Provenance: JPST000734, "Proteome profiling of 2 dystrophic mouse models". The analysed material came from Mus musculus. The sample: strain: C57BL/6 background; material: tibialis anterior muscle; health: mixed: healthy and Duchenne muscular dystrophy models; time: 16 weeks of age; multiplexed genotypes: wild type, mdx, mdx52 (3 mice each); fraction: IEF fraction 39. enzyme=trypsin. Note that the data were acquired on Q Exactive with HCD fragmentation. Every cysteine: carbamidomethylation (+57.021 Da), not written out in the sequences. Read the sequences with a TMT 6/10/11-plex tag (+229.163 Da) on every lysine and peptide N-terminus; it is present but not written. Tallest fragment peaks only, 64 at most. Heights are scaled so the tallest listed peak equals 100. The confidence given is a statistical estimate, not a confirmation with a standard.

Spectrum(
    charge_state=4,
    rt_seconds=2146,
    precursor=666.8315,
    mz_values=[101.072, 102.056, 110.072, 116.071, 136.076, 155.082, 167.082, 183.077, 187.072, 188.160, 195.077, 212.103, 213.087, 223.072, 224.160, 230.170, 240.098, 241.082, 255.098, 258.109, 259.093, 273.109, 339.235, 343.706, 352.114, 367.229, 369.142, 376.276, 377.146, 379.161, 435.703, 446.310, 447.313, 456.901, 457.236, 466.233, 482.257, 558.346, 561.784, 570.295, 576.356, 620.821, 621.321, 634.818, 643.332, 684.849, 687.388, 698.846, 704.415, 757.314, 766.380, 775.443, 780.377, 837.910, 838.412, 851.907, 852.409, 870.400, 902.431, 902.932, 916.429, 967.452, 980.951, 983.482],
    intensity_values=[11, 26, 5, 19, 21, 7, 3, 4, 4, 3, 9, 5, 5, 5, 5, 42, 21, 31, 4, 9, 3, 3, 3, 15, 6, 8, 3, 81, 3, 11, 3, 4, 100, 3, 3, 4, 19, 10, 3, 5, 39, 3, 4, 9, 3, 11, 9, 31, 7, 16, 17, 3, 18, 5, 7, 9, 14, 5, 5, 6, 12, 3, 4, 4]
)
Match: HDCDLLREQYE(+14.02)EEQEAK [0.80]; alternatively HDCDLLREQYEE(+14.02)EQEAK [0.05]
Marked peaks (top candidate): 101.07 is imm Q, 102.06 is imm E, 110.07 is imm H, 136.08 is imm Y, 224.16 is y2 2+, 230.17 is intact tag, 240.10 is internal EQ-H2O, 241.08 is internal EE-H2O, 255.10 is internal E(+14.02)E-H2O, 258.11 is internal EQ, 259.09 is internal EE, 273.11 is internal E(+14.02)E, 339.24 is a1, 343.71 is y4-H2O 2+, 367.23 is b1, 376.28 is y1, 379.16 is b4 2+, 435.70 is b5 2+, 447.31 is y2, 466.23 is b9 3+, 482.26 is b2, 558.35 is y3-H2O, 561.78 is b7-NH3 2+, 570.30 is b7 2+, 576.36 is y3, 634.82 is b8 2+, 687.39 is y4-NH3, 698.85 is b9 2+, 704.42 is y4, 757.31 is b4, 780.38 is b10 2+, 851.91 is b11 2+, 852.41 is b11 2+ M+1, 870.40 is b5, 916.43 is b12 2+, 980.95 is b13 2+, 983.48 is b6